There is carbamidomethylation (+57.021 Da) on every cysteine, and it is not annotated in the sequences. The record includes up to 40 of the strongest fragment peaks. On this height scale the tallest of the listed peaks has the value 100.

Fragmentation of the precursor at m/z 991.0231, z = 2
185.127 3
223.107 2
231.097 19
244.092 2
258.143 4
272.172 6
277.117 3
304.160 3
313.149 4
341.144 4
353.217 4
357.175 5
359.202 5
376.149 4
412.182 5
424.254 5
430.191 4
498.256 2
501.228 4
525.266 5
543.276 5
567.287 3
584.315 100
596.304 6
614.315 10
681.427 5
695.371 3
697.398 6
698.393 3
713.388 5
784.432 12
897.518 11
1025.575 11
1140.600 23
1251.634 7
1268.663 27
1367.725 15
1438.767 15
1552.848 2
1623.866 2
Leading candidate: GDSVALAVQN[Deamidated]QLSIPQSPR
Estimated probability: 95%
Modifications: deamidation on N10
Calculated mass: 1980.0276 Da
Error: +2.0 ppm
Cleavages seen: 12 of 18
From protein: Serine/threonine-protein kinase 16 (STK16, O75716)
Protein positions: 242-260
Species: Homo sapiens
What each peak is:
mz,ion
584.315,y5
1268.663,y11
1140.600,y10
1438.767,y13
1367.725,y12
784.432,y7
1025.575,y9
897.518,y8
614.315,b7
1251.634,y11-NH3
596.304,b7-H2O
697.398,y6
272.172,y2
543.276,b6
357.175,int(N[Deamidated]QL)
359.202,y3
412.182,b5-H2O
525.266,b6-H2O
713.388,b8
313.149,int(PQS)
341.144,b4-H2O
430.191,b5
258.143,int(SVA)
695.371,b8-H2O
185.127,int(AL)
567.287,y5-NH3
244.092,int(QN[Deamidated])

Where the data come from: The sample under study is from Homo sapiens. The protease here was trypsin. Ions fragmented via HCD.